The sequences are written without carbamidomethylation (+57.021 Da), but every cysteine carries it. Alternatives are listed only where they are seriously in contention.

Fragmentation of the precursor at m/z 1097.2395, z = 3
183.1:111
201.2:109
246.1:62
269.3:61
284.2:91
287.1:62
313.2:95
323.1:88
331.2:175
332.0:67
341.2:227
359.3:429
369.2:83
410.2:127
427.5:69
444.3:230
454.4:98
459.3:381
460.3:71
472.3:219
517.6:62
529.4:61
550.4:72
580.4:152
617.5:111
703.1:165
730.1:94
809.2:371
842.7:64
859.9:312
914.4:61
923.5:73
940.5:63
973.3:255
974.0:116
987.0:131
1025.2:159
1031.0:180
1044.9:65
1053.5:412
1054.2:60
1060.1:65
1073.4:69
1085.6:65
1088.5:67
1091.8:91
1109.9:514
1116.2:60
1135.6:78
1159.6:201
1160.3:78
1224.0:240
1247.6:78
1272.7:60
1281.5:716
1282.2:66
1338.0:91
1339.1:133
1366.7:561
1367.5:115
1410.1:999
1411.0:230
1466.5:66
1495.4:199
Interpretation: ISTGISGLDEVLCGGLTPDRLYLLEGTPGTGK, 0.99
Modified residues: only the fixed ones
Formula: C143H237N37O49S
Theoretical neutral mass: 3288.6912 Da
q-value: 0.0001
Measured neutral mass: 3288.697 Da
Fragment assignments: b2-18 (183.1) | b2 (201.2) | b3-18 (284.2) | y3-18 (287.1) | a4 (331.2) | b4-18 (341.2) | b4 (359.3) | a5 (444.3) | b5-18 (454.4) | y5 (459.3) | y5+i (460.3) | b5 (472.3) | y7 (617.5) | y13^2 (703.1) | y15^2 (809.2) | y16^2 (859.9) | y27^3 (940.5) | y19^2 (973.3) | y30^3 (1031.0) | y20^2 (1053.5) | y21^2 (1109.9) | y11 (1135.6) | b22^2 or y22^2 (1159.6) | y23^2 (1224.0) | y24^2 (1281.5) | y25^2 (1338.0) | y27^2 (1410.1) | y28^2 (1466.5)

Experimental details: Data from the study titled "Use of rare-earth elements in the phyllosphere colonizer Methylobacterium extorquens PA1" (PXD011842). Sampled organism(s): Methylorubrum extorquens PA1. The sample: strain: PA1; material: bacterial cells. The proteins had been digested by trypsin. The fragmentation method was HCD, and the measurements were made on Orbitrap Fusion. MS2 resolution: low (0.5 m/z tolerance).